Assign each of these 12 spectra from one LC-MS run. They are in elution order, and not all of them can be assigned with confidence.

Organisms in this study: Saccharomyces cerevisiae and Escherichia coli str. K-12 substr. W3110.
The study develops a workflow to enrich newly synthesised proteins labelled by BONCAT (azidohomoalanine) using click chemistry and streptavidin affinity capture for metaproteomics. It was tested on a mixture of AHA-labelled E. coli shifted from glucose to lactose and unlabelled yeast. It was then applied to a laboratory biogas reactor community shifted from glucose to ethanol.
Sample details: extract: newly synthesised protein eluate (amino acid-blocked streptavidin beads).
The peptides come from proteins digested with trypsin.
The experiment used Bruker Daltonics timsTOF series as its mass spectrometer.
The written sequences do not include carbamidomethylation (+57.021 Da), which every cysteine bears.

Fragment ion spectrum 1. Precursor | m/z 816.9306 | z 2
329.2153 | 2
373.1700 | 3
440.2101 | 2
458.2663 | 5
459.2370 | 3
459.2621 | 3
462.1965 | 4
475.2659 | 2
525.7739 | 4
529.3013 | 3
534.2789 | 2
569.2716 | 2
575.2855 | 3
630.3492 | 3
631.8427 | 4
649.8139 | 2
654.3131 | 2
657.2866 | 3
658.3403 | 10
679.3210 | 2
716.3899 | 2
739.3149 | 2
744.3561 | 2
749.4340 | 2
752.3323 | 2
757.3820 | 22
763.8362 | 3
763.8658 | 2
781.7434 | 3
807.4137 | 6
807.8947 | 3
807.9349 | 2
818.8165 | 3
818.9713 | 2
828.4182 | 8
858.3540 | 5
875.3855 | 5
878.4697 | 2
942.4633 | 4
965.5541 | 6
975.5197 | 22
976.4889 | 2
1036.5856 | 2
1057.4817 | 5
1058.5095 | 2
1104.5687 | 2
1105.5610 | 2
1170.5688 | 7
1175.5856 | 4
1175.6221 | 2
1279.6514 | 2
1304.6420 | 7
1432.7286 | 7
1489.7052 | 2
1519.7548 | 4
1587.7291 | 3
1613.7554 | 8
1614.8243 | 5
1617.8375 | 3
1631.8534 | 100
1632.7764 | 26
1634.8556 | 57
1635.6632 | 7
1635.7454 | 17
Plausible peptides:
- LSKEAEPEIYNAIR [firm]
Molecular formula: C72H117N19O24 | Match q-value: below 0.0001 | Protein match: Phosphoenolpyruvate carboxykinase (ATP) (pckA, Q8X733) | Residues: 292-305 | Precursor neutral mass: 1631.847 Da | Residues whose order the peaks leave open: I9-R14
Matched peaks: 975.52 -> y8; 658.34 -> b6; 1432.73 -> y12; 1304.64 -> y11; 458.27 -> b4; 1519.75 -> y13; 529.30 -> b5; 749.43 -> y6; 1104.57 -> y9; 329.22 -> b3; 807.93 -> precursor-H2O^2; 878.47 -> y7; 1175.62 -> y10

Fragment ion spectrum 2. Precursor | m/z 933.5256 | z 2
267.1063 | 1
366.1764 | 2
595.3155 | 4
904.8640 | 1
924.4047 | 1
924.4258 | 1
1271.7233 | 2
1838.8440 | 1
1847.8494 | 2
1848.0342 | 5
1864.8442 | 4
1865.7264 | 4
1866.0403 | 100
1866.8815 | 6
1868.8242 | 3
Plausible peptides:
- EHVTKPVVGYIAGVTAPK [tentative]
Precursor neutral mass: 1865.037 Da
Matched peaks: 1866.04 -> precursor; 595.32 -> b5; 1271.72 -> y13; 366.18 -> b3; 267.11 -> b2

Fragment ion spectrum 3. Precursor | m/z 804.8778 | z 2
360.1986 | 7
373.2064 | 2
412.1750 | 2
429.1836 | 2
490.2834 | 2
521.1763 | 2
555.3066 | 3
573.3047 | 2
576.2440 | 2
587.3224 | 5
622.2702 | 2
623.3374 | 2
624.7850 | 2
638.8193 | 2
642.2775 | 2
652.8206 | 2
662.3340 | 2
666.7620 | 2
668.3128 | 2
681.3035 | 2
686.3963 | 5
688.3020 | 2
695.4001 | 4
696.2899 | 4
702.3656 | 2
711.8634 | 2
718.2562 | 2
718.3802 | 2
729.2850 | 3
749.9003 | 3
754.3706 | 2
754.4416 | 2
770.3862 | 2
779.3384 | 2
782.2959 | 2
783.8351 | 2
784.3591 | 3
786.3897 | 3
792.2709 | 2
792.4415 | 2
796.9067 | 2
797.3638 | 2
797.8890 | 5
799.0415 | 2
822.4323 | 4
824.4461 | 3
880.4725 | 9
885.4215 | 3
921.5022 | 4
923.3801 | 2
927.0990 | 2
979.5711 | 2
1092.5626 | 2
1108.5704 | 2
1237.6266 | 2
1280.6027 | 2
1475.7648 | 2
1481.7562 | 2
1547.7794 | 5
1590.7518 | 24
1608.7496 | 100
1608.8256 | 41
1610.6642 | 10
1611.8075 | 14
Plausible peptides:
- (pyro)-QMGNSEVGHVNLGAGR [good]
Molecular formula: C65H105N23O23S | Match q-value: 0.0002 | Protein match: 2,3-bisphosphoglycerate-independent phosphoglycerate mutase (gpmI, Q8XDE9) | Residues: 60-75 | Precursor neutral mass: 1607.741 Da | Residues whose order the peaks leave open: Q1-S5, G8-H9, N11-L12, G13-R16
Matched peaks: 1608.75 -> precursor; 880.47 -> y9; 360.20 -> y4; 686.40 -> y7; 587.32 -> y6; 729.29 -> b7; 490.28 -> y10^2; 923.38 -> b9; 1108.57 -> y11
Probable co-eluting peptide: VSVSGSGNVAQYAIEK [z=2] - 373.21 -> b4; 623.34 -> y5; 822.43 -> y7; 921.50 -> y8; 1092.56 -> y10

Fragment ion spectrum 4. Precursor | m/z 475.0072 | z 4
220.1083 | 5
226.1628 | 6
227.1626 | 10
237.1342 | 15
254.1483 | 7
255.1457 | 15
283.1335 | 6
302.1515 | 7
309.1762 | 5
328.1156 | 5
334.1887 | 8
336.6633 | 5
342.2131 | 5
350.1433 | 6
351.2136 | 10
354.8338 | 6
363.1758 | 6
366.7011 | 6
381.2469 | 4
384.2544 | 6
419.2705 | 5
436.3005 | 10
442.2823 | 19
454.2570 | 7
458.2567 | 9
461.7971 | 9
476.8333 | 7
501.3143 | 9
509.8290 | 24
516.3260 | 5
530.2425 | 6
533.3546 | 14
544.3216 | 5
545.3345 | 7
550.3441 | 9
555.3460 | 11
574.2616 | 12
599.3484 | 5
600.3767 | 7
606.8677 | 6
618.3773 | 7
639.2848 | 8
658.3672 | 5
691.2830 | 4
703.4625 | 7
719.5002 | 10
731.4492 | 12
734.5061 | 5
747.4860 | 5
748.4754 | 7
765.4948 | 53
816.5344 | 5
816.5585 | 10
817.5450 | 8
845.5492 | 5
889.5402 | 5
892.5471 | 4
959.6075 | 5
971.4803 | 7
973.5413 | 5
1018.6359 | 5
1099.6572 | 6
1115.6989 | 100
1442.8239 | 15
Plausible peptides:
- M(ox)AVHPDDPPRPILGLPR [good]
Molecular formula: C84H137N25O23S | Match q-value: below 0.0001 | Protein match: Mannonate dehydratase (uxuA, Q8XEG9) | Residues: 230-246 | Precursor neutral mass: 1896.000 Da | Residues whose order the peaks leave open: M1-H4, P5-D7, P9-R10, P11-L13, G14-R17
Matched peaks: 1115.70 -> y10; 765.49 -> y7; 509.83 -> y9^2; 442.28 -> y4; 255.15 -> y2-NH3; 1442.82 -> y13; 237.13 -> VH internal; 351.21 -> PPR internal; 501.31 -> y9-NH3^2; 334.19 -> VHP internal; 254.15 -> b3-CH4SO; 748.48 -> y7-NH3; 606.87 -> y11-H2O^2; 350.14 -> HPD internal; 1018.64 -> y9; 328.12 -> PDD internal; 381.25 -> PILG internal

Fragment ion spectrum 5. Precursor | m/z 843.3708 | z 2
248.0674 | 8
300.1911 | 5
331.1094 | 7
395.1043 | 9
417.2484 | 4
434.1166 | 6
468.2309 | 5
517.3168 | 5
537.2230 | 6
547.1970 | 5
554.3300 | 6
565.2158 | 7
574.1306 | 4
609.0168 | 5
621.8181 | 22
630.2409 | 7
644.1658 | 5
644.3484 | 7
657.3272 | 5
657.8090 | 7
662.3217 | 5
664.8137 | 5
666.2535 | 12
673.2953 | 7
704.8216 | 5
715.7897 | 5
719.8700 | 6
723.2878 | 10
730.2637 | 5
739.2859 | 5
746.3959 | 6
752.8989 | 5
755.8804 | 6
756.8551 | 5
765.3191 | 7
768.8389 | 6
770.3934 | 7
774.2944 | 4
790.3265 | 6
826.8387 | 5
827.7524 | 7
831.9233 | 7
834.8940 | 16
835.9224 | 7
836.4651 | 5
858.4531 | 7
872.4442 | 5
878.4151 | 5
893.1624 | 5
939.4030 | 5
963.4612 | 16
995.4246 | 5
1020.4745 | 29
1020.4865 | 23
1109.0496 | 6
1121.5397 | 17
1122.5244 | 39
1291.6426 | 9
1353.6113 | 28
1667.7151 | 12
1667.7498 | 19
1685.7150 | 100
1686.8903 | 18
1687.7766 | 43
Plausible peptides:
- SCM(ox)GLTGCGTIDELR [firm]
Molecular formula: C65H112N20O26S3 | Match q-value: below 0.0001 | Protein match: Inosine-5'-monophosphate dehydrogenase (guaB, P0ADG8) | Residues: 440-454 | Precursor neutral mass: 1684.727 Da | Residues whose order the peaks leave open: S1-C2, G4-L5, C8-G9, T10-D12, E13-R15
Matched peaks: 1020.47 -> y9; 1121.54 -> y10; 963.46 -> y8; 666.25 -> b6; 723.29 -> b7; 1291.64 -> y12; 395.10 -> b3; 248.07 -> b2; 565.22 -> b5; 331.11 -> b3-CH4SO; 434.12 -> b4-H2O; 746.40 -> y6; 547.20 -> b5-H2O; 417.25 -> y3

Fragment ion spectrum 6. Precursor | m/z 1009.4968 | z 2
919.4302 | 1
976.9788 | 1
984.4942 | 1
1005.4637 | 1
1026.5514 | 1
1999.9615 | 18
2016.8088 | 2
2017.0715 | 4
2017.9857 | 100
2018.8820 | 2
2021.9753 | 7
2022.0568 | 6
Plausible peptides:
- QALDAAGFKDTAIMSYSTK [tentative]
Precursor neutral mass: 2016.979 Da
Matched peaks: 2017.99 -> precursor

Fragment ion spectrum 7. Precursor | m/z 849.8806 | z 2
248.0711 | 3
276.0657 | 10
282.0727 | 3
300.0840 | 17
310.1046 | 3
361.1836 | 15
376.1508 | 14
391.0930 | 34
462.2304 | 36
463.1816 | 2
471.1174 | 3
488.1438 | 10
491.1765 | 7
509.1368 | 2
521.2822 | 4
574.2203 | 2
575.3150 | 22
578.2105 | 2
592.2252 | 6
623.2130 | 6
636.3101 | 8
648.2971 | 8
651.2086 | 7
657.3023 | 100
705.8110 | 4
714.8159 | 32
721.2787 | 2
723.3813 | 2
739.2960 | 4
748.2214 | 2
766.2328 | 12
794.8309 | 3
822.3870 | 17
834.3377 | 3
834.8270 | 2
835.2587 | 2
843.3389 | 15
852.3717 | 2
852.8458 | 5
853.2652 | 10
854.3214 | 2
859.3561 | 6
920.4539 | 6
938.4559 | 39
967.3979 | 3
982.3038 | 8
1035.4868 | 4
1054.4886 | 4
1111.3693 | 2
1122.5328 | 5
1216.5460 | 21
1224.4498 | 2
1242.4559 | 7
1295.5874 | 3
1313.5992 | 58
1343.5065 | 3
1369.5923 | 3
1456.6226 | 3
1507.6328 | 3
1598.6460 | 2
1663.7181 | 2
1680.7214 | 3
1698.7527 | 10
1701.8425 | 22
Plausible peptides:
- EISSCSNVWDFQAR [good]
Molecular formula: C72H107N21O25S | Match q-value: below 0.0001 | Protein match: Serine--tRNA ligase (serS, P0A8L3) | Residues: 355-368 | Precursor neutral mass: 1697.747 Da | Residues whose order the peaks leave open: E1-I2, S4-C5, S6-V8, F11-R14
Matched peaks: 822.39 -> y6; 1698.75 -> precursor; 636.31 -> y5; 859.36 -> b8-H2O; 1122.53 -> y9; 521.28 -> y4; 1456.62 -> y12; 1369.59 -> y11

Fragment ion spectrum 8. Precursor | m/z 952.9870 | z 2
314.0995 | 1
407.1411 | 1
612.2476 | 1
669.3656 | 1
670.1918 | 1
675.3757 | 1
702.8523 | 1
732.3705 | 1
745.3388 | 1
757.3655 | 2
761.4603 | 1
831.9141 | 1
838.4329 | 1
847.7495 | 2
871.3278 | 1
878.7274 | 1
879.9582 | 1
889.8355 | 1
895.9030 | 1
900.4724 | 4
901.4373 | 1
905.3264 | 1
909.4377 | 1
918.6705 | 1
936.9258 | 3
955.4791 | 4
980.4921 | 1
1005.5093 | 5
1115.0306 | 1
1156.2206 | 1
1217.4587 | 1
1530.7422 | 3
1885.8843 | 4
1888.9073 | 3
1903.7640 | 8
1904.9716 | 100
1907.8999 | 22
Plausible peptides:
- FWDESVKIPAEEVTVR [tentative]
Precursor neutral mass: 1903.959 Da
Matched peaks: 1904.97 -> precursor; 1005.51 -> b8; 900.47 -> y8; 1530.74 -> b13; 757.37 -> b13-NH3^2

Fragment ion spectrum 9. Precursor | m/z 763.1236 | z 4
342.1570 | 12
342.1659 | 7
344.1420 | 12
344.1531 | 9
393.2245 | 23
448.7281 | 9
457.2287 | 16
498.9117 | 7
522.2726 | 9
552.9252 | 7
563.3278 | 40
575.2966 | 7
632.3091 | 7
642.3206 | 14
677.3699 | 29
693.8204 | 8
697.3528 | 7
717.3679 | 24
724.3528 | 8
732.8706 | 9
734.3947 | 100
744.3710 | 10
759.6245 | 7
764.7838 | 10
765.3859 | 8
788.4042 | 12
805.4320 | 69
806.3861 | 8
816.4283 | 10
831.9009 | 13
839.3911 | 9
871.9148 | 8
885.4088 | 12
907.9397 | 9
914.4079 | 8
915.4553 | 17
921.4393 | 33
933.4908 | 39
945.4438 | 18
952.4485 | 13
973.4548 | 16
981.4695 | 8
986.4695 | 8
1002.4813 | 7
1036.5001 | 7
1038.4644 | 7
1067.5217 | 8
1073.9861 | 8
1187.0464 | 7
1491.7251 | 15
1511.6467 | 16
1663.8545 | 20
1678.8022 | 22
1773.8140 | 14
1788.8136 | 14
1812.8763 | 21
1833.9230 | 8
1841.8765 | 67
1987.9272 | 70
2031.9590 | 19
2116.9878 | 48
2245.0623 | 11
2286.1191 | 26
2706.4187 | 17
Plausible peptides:
- VDEIATDVDKTPHAWYFQQAGNGIFAR [good]
Molecular formula: C138H201N37O42 | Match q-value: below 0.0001 | Protein match: Aspartate carbamoyltransferase catalytic subunit (pyrB, P0A788) | Residues: 271-297 | Precursor neutral mass: 3048.465 Da | Residues whose order the peaks leave open: V1-E3, A5-W15, F17-Q18, G23-I24, F25-R27
Matched peaks: 734.39 -> y7; 805.43 -> y8; 1841.88 -> b16; 2116.99 -> b18; 563.33 -> y5; 933.49 -> y9; 921.44 -> b16^2; 677.37 -> y6; 717.37 -> y7-NH3; 393.22 -> y3; 1678.80 -> b15; 457.23 -> b4; 344.14 -> b3; 788.40 -> y8-NH3; 2245.06 -> b19; 806.39 -> y14-NH3^2; 986.47 -> b17-NH3^2; 1187.05 -> b21^2

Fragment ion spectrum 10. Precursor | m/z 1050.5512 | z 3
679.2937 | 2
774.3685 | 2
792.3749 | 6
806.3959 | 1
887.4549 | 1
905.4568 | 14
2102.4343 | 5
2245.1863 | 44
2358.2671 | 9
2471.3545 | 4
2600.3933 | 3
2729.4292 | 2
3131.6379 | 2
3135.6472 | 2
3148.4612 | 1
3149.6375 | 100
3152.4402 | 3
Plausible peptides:
- VGTYEELIPQADLVINLTPDKQHSDVVR [tentative]
Precursor neutral mass: 3148.632 Da
Matched peaks: 3149.64 -> precursor; 2245.19 -> y20; 905.46 -> b8; 2358.27 -> y21; 792.37 -> b7; 2471.35 -> y22; 2600.39 -> y23; 2729.43 -> y24; 774.37 -> b7-H2O; 679.29 -> b6; 887.45 -> b8-H2O

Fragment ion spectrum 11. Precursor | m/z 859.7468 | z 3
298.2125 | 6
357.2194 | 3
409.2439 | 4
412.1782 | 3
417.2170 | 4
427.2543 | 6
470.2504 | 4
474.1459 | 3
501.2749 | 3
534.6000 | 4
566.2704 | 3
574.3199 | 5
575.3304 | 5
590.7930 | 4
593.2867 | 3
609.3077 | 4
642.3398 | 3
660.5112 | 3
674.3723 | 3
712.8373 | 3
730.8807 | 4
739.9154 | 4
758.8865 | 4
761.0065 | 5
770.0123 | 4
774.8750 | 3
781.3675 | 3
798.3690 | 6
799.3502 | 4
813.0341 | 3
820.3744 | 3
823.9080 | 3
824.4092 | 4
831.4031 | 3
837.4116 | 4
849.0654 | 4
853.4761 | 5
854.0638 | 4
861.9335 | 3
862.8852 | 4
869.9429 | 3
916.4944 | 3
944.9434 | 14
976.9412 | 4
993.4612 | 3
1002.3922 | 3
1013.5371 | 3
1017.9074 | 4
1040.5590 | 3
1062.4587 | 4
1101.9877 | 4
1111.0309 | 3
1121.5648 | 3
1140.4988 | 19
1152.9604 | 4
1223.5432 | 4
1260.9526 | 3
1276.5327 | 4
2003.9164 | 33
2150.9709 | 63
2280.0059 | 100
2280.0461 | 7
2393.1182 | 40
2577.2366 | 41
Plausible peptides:
- ALLEFDDQEPQLQNEIREMMK [good]
Molecular formula: C110H177N29O38S2 | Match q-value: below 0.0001 | Protein match: Phosphoenolpyruvate synthase (ppsA, P23538) | Residues: 526-546 | Precursor neutral mass: 2576.219 Da | Residues whose order the peaks leave open: A1-L2, D7-E9, P10-K21
Matched peaks: 2150.97 -> y17; 2577.24 -> precursor; 2393.12 -> y19; 2003.92 -> y16; 1140.50 -> y18^2; 944.94 -> y15^2; 2280.05 -> y18; 798.37 -> y19^3; 427.25 -> b4; 298.21 -> b3; 574.32 -> b5; 409.24 -> b4-H2O; 758.89 -> y12^2; 854.06 -> precursor-NH3^3; 993.46 -> y16-H2O^2

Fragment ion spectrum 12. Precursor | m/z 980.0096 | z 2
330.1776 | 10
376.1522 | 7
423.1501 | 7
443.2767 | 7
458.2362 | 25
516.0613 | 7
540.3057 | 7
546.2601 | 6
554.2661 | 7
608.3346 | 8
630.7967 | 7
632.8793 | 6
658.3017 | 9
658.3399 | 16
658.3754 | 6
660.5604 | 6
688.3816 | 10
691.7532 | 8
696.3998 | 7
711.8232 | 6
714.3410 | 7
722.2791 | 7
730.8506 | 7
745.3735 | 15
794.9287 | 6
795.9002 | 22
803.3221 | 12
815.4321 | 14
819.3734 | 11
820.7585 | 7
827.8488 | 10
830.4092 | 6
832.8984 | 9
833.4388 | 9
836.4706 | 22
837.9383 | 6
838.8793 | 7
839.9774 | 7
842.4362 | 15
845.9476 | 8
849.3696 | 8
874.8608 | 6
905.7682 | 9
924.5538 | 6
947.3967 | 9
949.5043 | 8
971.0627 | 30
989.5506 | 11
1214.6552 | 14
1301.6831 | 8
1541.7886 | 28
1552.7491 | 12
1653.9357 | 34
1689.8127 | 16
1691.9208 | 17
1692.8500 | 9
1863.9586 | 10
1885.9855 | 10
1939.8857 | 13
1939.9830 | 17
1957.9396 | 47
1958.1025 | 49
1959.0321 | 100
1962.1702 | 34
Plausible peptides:
- SELSQLSPQPLWDIFAK [good]
Molecular formula: C91H139N21O27 | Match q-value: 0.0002 | Protein match: Cytosol non-specific dipeptidase (pepD, P15288) | Residues: 2-18 | Precursor neutral mass: 1958.005 Da | Residues whose order the peaks leave open: S1-L3, S4-L6, P10-K17
Matched peaks: 1959.03 -> precursor; 658.34 -> b6; 745.37 -> b7; 842.44 -> b8; 1214.66 -> y10; 815.43 -> y14^2; 989.55 -> y8; 1301.68 -> y11